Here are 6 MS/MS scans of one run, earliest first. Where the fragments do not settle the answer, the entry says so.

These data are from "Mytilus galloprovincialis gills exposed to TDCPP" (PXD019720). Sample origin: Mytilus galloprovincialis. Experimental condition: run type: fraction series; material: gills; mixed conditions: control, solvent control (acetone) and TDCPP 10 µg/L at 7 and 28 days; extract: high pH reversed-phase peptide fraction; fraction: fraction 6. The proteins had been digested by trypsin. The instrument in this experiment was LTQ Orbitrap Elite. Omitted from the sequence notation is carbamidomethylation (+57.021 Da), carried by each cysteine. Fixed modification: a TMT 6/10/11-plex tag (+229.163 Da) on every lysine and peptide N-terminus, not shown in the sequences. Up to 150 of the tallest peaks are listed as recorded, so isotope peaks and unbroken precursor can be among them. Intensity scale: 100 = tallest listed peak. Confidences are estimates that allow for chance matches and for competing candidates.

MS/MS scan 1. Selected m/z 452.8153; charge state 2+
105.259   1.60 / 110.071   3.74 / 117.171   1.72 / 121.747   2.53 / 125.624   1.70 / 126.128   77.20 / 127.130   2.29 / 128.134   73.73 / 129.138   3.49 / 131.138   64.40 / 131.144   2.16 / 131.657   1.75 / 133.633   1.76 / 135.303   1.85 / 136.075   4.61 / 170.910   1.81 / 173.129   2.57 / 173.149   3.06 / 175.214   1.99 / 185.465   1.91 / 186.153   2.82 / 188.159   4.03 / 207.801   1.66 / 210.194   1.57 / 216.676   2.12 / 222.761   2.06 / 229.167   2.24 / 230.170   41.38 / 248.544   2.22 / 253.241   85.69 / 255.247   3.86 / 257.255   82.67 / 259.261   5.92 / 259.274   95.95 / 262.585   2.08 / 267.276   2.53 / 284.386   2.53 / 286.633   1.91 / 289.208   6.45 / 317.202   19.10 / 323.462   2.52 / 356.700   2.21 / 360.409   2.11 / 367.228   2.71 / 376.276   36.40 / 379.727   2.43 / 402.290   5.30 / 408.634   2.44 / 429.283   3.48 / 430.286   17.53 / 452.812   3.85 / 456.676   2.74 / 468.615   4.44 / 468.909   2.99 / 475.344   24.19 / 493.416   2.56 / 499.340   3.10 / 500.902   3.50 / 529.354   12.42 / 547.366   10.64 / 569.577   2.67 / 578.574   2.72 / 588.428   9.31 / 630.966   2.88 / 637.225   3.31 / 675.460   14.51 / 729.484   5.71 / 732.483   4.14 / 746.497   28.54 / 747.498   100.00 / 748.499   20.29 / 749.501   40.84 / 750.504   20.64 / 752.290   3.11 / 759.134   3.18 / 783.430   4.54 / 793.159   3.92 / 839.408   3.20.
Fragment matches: -
Proposed sequence: none found
Observed mass: 903.616 Da

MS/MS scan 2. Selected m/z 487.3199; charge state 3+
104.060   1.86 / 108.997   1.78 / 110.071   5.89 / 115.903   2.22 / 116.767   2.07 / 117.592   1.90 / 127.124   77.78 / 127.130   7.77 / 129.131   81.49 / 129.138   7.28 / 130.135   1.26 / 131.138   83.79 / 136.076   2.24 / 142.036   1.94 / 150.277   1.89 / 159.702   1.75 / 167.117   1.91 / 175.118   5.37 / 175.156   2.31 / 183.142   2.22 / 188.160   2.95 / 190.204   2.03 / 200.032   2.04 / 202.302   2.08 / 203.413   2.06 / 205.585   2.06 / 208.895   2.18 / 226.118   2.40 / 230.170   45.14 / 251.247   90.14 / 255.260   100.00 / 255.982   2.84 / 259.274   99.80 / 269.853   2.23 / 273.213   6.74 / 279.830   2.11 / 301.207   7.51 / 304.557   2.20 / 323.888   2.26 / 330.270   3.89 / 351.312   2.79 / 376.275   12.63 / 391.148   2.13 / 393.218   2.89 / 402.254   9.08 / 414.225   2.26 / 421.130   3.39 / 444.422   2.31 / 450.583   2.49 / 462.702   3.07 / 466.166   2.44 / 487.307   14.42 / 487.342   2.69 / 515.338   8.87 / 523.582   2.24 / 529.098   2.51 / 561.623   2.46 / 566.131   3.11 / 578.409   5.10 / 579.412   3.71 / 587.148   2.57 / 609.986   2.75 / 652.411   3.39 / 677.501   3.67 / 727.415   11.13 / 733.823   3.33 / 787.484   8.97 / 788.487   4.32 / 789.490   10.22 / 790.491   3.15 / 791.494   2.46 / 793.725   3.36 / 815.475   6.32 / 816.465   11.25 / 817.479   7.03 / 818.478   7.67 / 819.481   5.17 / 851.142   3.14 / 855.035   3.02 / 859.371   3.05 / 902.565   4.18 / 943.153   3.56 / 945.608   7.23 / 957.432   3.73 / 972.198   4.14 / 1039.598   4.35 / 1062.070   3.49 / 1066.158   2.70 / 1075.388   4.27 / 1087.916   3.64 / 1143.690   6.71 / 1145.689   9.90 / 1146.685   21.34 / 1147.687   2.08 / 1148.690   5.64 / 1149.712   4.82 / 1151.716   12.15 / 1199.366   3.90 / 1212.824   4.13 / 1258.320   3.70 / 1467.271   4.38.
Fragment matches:
  376.275 y1
  945.608 y4
  301.207 b1
  402.254 b2
  515.338 b3
  727.415 b5
  273.213 a1
  230.170 whole tag
  127.124 reporter
  127.130 reporter
  129.131 reporter
  129.138 reporter
  130.135 reporter
  131.138 reporter
Proposed sequence: ATLPDKK, about even
Observed mass: 1458.938 Da

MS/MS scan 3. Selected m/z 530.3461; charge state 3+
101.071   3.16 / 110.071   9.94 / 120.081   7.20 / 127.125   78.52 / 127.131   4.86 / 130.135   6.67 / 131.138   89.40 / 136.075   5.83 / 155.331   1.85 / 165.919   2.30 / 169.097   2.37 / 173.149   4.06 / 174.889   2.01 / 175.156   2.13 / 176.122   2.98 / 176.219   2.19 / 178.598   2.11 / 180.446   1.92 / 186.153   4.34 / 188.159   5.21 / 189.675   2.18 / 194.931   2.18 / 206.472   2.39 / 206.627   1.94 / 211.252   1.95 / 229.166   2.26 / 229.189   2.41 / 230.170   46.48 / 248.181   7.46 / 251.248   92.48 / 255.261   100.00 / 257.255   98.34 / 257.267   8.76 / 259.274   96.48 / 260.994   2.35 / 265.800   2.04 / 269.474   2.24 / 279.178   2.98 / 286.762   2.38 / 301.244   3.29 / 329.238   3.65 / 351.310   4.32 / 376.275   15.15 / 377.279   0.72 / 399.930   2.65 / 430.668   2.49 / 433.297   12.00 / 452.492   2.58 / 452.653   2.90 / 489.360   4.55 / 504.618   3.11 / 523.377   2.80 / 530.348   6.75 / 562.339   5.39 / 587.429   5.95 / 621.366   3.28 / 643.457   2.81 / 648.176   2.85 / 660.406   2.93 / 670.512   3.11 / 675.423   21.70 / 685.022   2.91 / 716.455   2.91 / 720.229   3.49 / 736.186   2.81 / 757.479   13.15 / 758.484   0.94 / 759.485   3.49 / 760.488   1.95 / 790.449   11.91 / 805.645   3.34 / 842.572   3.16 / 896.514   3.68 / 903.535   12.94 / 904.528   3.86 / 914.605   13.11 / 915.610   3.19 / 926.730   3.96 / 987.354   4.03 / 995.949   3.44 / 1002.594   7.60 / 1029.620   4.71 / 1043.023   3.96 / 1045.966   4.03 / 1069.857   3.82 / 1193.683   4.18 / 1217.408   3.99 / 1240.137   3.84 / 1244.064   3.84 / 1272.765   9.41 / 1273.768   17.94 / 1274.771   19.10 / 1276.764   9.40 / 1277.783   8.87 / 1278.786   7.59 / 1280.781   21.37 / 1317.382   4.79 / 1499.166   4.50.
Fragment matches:
  376.275 y1
  433.297 y2
  562.339 y3
  675.423 y4
  790.449 y5
  903.535 y6
  1002.594 y7
  587.429 b1
  914.605 b4
  530.348 precursor^3
  230.170 whole tag
  127.125 reporter
  127.131 reporter
  130.135 reporter
  131.138 reporter
  377.279 y1 iso1
  915.610 b4 iso1
Proposed sequence: KVIDLEGK, about even; else KVLDLEGK, less likely
Observed mass: 1588.016 Da

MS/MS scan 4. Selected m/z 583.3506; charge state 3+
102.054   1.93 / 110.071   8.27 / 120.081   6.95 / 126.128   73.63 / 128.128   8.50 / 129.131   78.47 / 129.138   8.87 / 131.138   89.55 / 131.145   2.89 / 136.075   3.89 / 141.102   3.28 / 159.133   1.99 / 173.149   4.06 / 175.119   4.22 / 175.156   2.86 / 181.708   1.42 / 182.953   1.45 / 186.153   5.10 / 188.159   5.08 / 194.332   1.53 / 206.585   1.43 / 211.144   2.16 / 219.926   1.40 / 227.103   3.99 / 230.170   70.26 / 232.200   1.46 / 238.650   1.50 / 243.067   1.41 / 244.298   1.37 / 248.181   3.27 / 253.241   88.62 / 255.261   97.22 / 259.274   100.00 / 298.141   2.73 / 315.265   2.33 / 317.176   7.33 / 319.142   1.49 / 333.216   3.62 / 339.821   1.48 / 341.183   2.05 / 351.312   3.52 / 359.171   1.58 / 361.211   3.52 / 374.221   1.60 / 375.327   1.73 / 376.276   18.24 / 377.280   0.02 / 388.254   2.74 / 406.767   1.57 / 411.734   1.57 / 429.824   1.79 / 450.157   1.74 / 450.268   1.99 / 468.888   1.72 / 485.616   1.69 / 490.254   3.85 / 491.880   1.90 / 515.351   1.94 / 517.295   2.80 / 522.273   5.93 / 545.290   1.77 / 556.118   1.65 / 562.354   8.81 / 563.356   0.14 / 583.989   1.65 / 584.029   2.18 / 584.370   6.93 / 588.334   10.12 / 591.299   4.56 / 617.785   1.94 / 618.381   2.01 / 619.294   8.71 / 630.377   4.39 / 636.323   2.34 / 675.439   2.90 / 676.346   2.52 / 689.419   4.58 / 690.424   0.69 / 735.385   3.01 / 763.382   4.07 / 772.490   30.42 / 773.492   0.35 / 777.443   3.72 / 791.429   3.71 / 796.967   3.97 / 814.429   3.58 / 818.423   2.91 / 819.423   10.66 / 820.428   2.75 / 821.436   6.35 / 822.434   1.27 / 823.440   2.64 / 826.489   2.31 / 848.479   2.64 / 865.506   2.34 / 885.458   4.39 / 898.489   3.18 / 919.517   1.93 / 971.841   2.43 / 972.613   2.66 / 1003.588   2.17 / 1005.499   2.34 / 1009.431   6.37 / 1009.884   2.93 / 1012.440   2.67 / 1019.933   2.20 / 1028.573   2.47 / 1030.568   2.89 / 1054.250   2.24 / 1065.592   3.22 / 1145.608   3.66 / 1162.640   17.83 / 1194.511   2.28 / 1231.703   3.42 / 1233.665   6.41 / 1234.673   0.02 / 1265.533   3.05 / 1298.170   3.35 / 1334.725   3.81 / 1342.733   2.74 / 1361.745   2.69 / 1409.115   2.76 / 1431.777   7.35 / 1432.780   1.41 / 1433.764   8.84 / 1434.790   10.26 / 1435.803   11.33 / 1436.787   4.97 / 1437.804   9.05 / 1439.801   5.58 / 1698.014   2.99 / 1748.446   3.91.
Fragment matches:
  376.276 y1
  562.354 y2
  675.439 y3
  772.490 y4
  361.211 b1
  490.254 b2
  619.294 b3
  333.216 a1
  591.299 a3
  102.054 imm. E
  230.170 whole tag
  126.128 reporter
  128.128 reporter
  129.131 reporter
  129.138 reporter
  131.138 reporter
  131.145 reporter
  377.280 y1 iso1
  563.356 y2 iso1
  773.492 y4 iso1
Proposed sequence: MEEKPLWK, highly likely
Monoisotopic mass: 1747.0311 Da; Mass error: -0.6 ppm; Bonds covered: 7 of 7; Observed mass: 1747.030 Da

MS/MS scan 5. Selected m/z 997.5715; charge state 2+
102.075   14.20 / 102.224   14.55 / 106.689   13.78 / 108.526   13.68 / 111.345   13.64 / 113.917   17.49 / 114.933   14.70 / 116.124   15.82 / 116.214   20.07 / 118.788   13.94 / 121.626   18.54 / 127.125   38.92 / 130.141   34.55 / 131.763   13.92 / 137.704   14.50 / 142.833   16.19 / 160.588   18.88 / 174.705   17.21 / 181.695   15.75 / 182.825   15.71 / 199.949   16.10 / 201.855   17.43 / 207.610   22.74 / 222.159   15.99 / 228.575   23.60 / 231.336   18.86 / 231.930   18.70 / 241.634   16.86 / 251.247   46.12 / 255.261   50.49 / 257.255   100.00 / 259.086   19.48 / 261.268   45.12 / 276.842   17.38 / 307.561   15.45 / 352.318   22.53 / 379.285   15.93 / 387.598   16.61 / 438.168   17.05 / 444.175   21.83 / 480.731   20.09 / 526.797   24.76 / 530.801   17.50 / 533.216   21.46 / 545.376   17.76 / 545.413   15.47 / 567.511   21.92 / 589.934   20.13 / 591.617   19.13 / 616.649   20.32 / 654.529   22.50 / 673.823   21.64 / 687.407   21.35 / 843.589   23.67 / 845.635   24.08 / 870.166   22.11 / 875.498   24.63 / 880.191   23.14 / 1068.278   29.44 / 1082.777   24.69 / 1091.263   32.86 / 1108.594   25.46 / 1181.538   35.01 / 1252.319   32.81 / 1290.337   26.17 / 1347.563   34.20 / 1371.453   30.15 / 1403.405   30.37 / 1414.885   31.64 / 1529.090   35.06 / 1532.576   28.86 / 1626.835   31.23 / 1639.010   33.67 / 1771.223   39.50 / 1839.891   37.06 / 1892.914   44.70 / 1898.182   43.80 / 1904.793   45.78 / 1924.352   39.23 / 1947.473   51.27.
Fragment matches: -
Proposed sequence: no peptide assigned
Observed mass: 1993.128 Da

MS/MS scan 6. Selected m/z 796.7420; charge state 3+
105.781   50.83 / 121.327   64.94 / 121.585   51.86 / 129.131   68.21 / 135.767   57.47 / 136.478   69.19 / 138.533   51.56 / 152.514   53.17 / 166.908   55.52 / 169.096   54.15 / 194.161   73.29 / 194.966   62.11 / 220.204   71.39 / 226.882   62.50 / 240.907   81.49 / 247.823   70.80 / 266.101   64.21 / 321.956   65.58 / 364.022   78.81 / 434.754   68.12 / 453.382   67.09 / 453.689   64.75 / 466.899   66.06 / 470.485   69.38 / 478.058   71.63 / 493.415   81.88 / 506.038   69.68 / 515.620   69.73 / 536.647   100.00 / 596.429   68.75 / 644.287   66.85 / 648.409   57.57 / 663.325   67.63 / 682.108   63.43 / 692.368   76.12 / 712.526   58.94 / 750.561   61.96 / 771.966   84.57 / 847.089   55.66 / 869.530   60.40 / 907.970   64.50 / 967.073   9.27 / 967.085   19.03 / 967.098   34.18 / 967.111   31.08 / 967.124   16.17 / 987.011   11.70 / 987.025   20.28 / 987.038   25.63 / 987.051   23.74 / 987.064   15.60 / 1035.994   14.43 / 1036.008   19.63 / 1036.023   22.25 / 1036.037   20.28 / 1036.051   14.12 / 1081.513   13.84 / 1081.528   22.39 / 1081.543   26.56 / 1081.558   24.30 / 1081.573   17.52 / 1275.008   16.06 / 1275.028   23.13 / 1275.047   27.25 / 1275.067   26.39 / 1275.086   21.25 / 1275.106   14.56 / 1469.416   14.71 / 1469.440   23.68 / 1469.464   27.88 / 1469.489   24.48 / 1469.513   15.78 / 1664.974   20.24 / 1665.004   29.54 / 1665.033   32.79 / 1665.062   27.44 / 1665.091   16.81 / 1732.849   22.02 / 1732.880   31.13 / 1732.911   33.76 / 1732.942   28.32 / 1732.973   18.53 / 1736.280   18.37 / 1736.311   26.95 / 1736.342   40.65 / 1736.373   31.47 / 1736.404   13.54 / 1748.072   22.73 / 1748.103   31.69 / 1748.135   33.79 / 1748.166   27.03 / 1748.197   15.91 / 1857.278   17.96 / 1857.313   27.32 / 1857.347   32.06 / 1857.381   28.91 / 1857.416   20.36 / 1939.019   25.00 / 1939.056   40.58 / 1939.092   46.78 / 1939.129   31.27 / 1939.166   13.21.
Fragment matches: -
Proposed sequence: none found
Observed mass: 2387.204 Da